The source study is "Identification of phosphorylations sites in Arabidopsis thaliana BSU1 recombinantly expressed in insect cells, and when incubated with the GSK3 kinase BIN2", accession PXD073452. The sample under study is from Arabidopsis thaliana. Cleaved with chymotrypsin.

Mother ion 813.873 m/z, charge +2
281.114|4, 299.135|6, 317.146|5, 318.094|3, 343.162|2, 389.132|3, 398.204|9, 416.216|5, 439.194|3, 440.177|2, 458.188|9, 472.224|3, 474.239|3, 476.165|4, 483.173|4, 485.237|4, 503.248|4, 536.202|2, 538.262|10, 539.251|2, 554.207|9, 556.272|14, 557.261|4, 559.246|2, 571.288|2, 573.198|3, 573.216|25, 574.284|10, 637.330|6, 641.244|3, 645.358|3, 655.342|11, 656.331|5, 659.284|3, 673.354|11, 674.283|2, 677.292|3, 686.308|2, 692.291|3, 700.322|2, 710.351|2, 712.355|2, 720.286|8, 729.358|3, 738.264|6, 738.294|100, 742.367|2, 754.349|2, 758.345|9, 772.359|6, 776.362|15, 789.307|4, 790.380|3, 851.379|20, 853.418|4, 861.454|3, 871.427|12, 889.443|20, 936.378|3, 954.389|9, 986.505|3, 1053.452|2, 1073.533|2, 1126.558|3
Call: SQTVSAVCLPSASDDF - 99%
PTMs: none
Theoretical neutral mass: 1625.7243 Da
Intensity explained: 80%
Source protein: Chymotrypsinogen A (P00766)
Location: 115-130
Organism: Bos taurus
Order not shown by the fragments: S1-T3, S13-D14, D15-F16
Matched peaks:
| m/z | ion |
|---|---|
| 281.114 | y2 |
| 299.135 | b3-H2O |
| 317.146 | b3 |
| 318.094 | SDD internal |
| 343.162 | PSAS internal |
| 389.132 | ASDD internal |
| 398.204 | b4-H2O |
| 416.216 | b4 |
| 458.188 | PSASD internal |
| 483.173 | y4 |
| 485.237 | b5-H2O |
| 503.248 | b5 |
| 536.202 | y5-H2O |
| 554.207 | y5 |
| 556.272 | b6-H2O |
| 557.261 | b6-NH3 |
| 573.216 | PSASDD internal |
| 574.284 | b6 |
| 641.244 | y6 |
| 645.358 | a7 |
| 655.342 | b7-H2O |
| 656.331 | b7-NH3 |
| 673.354 | b7 |
| 720.286 | y7-H2O |
| 738.294 | y7 |
| 758.345 | b8-H2O |
| 776.362 | b8 |
| 851.379 | y8 |
| 861.454 | a9 |
| 871.427 | b9-H2O |
| 889.443 | b9 |
| 936.378 | y9-H2O |
| 954.389 | y9 |
| 986.505 | b10 |
| 1053.452 | y10 |
| 1073.533 | b11 |
| 1126.558 | b12-H2O |